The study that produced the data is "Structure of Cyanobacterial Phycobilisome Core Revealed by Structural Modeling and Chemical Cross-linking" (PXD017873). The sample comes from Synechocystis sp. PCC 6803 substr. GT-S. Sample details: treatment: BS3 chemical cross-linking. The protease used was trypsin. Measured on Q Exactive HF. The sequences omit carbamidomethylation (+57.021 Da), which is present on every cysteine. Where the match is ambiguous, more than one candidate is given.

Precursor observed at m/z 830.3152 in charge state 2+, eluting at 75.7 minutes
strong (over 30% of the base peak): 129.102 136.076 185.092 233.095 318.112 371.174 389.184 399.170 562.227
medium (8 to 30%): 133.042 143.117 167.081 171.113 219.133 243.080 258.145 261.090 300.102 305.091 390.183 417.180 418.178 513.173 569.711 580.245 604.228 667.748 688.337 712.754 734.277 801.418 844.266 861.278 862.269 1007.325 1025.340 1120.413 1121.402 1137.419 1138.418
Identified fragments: y2 at 219.133, b2 at 261.090, b3 at 318.112, b4 at 417.180, b5 at 580.245, b7 at 861.278, b9 at 1137.419, y3-18 at 258.145, b2-18 at 243.080, b3-18 at 300.102, b4-18 at 399.170, b5-18 at 562.227, a2 at 233.095, a4 at 389.184, int. GL-28 at 143.117, int. GL at 171.113, int. CSG at 305.091, int. ICSG at 418.178, immonium C(cam) at 133.042, immonium Y at 136.076, b9 isotope at 1138.418
Leading candidate: EMGVYLDYICSGLS, carrying an iron(III) ion in place of three protons (+52.911 Da) at an undetermined site
Estimated confidence: probable, 90%
Protein: Allophycocyanin beta chain (apcB, Q01952)
Residues: 148-161
Taxon: Synechocystis sp.
Measured neutral mass: 1658.616 Da